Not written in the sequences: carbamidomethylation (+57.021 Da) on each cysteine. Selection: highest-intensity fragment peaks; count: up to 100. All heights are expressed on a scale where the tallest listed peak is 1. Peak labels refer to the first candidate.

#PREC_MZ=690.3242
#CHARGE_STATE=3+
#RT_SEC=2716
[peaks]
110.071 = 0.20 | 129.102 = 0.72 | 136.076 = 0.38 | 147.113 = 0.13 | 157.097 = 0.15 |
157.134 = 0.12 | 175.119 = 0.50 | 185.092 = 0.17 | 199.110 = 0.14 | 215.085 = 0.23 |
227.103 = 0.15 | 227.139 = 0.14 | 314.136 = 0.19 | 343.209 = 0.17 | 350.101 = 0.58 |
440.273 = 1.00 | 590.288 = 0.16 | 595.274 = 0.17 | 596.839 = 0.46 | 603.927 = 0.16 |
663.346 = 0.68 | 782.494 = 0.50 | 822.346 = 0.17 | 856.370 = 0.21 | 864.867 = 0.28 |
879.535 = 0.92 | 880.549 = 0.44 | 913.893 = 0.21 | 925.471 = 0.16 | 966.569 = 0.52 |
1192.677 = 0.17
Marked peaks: 175.12 = y1 +R, 343.21 = y3 +PA, 782.49 = y7, 879.54 = y8 +P, 440.27 = y8++, 966.57 = y9 +S, 1192.68 = y11 +PE, 596.84 = y11++, 350.10 = b3 +SDM(ox), 157.10 = int. SP-CO, 185.09 = int. SP, 199.11 = int. PE-CO, 227.10 = int. PE, 314.14 = int. PES, 136.08 = imm Y
Interpretation: SDM(ox)YYSNPESPPLTKPAR
Match confidence: probable
Also possible: nothing close
PTMs: oxidation on M3
Molecular formula: C90H137N23O31S
Error: -3.1 ppm
Backbone bonds with an ion: 7 of 17
Taxon: Solanum lycopersicum
Stretches of unproven order: S1-M3, Y4-N7, P8-E9, P12-K15, P16-A17

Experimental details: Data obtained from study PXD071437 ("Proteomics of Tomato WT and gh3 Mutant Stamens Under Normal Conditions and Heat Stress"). Sample from Solanum lycopersicum. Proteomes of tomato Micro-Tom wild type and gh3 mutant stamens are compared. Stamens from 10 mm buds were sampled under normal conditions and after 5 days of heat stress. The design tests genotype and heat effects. Stamens ground, lysed in SDT buffer, FASP tryptic digestion, nano-UPLC coupled to Q Exactive Plus orbitrap mass spectrometer. Sample details: strain: Micro-Tom; material: stamens from 10 mm floral buds. Digested with trypsin.